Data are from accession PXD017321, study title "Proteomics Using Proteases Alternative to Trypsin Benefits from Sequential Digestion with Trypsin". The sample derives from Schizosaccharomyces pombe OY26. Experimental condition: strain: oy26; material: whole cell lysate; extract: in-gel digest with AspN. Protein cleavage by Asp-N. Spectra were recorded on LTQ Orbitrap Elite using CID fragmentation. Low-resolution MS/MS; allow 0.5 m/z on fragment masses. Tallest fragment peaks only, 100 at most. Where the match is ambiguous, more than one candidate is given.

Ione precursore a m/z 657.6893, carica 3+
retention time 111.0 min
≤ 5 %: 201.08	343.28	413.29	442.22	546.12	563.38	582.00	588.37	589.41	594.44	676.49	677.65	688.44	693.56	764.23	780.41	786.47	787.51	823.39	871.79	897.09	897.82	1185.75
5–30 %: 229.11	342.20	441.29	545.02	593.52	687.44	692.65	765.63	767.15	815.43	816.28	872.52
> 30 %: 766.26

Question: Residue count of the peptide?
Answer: The peptide is 16 residues long.

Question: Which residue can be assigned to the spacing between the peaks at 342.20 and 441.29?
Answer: The residue mass of valine (V) is 99.07, which matches the gap of 99.09.

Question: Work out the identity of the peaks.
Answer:
ion	m/z
y(12)²⁺	766.26
y(9)²⁺	593.52
y(11)²⁺	692.65
y(13)²⁺	815.43
y(8)²⁺	545.02
b(3)	342.20
b(4)	441.29
b(2)	229.11
b(6)	687.44
b(7)	786.47
y(14)³⁺	582.00
a(2)	201.08
b(5)	588.37
y(14)²⁺	871.79
y(6)	823.39
b(4) isotope	442.22
b(6) isotope	688.44
b(5) isotope	589.41
b(7) isotope	787.51

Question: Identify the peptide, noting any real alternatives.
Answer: DILVFVVPHQFIERVC[+57.0215] (confidence 99%)

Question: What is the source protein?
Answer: Glycerol-3-phosphate dehydrogenase [NAD(+)] 1 (gpd1, P21696), residues 111 to 126.

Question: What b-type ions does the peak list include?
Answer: b2, b3, b4, b5, b6 and b7.